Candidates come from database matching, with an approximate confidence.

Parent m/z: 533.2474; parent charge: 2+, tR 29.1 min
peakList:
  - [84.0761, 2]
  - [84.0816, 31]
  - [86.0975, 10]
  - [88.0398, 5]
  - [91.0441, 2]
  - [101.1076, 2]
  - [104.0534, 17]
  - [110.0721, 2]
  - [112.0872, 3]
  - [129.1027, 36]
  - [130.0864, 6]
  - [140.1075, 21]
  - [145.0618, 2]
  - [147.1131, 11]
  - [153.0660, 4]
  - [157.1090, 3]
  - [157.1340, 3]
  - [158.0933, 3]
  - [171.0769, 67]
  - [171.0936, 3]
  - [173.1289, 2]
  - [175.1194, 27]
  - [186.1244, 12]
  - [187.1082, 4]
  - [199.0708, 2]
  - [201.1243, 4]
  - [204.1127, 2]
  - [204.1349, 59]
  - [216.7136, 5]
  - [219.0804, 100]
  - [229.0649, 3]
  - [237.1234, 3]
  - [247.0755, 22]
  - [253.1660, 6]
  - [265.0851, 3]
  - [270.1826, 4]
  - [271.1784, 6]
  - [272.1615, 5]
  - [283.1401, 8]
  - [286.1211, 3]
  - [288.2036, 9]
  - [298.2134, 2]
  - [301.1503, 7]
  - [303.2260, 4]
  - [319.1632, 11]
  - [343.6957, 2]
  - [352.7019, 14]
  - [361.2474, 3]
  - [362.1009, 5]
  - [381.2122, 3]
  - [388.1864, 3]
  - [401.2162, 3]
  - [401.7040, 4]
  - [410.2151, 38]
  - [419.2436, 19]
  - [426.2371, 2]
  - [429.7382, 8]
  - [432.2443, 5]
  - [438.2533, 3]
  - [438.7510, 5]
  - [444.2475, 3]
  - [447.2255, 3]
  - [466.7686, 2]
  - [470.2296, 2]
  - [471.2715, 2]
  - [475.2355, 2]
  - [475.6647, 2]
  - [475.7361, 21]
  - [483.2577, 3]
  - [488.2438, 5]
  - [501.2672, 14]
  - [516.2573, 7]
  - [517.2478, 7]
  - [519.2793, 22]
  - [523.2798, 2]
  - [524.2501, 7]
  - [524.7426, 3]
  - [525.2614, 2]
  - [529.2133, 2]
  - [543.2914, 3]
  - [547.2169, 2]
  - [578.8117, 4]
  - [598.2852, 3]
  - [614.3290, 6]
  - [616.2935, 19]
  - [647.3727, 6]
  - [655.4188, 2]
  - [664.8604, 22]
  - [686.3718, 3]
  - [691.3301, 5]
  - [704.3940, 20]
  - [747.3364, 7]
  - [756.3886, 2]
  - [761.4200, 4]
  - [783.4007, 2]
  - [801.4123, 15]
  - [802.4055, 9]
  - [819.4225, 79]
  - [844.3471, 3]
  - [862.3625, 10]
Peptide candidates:
  DMN[Deamidated]GKSLDGK, probability 99%
PTMs: deamidation on N3
Backbone bonds with an ion: 9 of 9
Order taken from the database: none
Explained peaks:
219.0804: a2
819.4225: y8
204.1349: y2
410.2151: y8++
129.1027: y1-H2O
84.0816: immonium K-NH3
519.2793: y5
247.0755: b2
475.7361: y9++
704.3940: y7
104.0534: immonium M
801.4123: y8-H2O
352.7019: y7++
501.2672: y5-H2O
186.1244: y2-H2O
147.1131: y1
319.1632: y3
862.3625: b8
86.0975: immonium L/I
301.1503: y3-H2O
747.3364: b7
130.0864: y1-NH3
647.3727: y6
432.2443: y4
362.1009: b3
88.0398: a1
401.7040: y8-NH3++
187.1082: y2-NH3
201.1243: int(SL)
388.1864: int(N[Deamidated]GKS)
229.0649: b2-H2O
844.3471: b8-H2O
444.2475: int(KSLD)
547.2169: b5
101.1076: immonium K
529.2133: b5-H2O
343.6957: y7-H2O++
173.1289: int(SL-CO)

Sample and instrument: Derived from Homo sapiens. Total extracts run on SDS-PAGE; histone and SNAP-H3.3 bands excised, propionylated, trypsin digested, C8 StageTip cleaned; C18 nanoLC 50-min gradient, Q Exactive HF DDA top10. Sample conditions: strain: U2OS; material: cells (histone gel bands from total extract). Enzyme used for proteolysis: trypsin. Mass spectrometer: Q Exactive HF. Fragmentation method: HCD.